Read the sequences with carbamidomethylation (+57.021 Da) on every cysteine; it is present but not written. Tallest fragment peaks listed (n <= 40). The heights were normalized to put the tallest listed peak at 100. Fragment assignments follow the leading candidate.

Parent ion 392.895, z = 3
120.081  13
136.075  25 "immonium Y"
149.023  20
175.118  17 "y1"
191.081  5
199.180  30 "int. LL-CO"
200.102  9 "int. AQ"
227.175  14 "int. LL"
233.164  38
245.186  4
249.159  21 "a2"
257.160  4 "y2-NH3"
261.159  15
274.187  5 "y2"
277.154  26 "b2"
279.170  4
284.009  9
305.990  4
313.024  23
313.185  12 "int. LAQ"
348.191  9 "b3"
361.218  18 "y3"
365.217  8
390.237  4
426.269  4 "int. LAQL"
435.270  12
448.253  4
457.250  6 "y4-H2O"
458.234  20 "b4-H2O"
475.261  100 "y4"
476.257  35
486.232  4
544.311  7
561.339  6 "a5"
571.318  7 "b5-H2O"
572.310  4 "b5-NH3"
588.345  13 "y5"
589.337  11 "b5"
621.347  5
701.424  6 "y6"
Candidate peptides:
1) YLAQLLNSVR: 99%
PTMs: none | Share of listed intensity explained: 63% | Bonds covered: 8 of 9 | Taxon: Homo sapiens | Observed mass: 1175.663 Da

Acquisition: The origin of the sample is Homo sapiens. Cleavage enzyme: trypsin. The experiment used HCD for fragmentation.